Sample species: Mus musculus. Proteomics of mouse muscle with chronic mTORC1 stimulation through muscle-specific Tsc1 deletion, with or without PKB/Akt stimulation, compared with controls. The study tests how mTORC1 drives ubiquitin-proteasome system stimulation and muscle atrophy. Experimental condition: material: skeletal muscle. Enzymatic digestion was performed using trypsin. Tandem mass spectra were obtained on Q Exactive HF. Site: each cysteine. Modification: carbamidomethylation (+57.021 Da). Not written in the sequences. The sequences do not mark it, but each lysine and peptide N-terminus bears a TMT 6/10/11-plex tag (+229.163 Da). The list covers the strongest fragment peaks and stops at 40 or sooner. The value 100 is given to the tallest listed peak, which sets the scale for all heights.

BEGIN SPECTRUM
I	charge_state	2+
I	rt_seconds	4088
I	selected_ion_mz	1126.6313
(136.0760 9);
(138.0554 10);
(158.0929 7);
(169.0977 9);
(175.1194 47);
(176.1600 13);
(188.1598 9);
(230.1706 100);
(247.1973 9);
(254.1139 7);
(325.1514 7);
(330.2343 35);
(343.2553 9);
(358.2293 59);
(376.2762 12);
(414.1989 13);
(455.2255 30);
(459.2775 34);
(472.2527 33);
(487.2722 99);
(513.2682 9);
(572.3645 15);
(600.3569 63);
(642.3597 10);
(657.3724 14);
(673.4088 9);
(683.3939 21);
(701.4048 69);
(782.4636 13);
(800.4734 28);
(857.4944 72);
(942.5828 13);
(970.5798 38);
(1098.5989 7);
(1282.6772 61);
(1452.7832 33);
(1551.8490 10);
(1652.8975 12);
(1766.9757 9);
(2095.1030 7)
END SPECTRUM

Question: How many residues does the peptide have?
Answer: 20 residues in total.

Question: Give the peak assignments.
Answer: 175.12 [y1 +R]; 472.25 [y4 +PAE]; 642.36 [y6 +GL]; 1098.60 [y11]; 1282.68 [y13 +PS]; 1452.78 [y15 +GL]; 1551.85 [y16 +V]; 1652.90 [y17 +T]; 358.23 [b1 +Q]; 487.27 [b2 +E]; 600.36 [b3 +L]; 701.40 [b4 +T]; 800.47 [b5 +V]; 857.49 [b6 +G]; 970.58 [b7 +L]; 158.09 [y1-NH3]; 455.23 [y4-NH3]; 683.39 [b4-H2O]; 782.46 [b5-H2O]; 330.23 [a1]; 459.28 [a2]; 572.36 [a3]; 673.41 [a4]; 942.58 [a7]; 169.10 [int PA]; 414.20 [int PSSAA]; 513.27 [int PSSAAV]; 230.17 [tag ion]

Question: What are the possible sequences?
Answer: QELTVGLPSSAAVQGLPAER (confidence 99%)

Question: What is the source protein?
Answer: Transforming, acidic coiled-coil containing protein 2 (Tacc2, E9Q8T1), residues 1480 to 1499.

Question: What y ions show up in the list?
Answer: y1, y4, y6, y11, y13, y15, y16 and y17.

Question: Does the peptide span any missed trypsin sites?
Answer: Count: 0.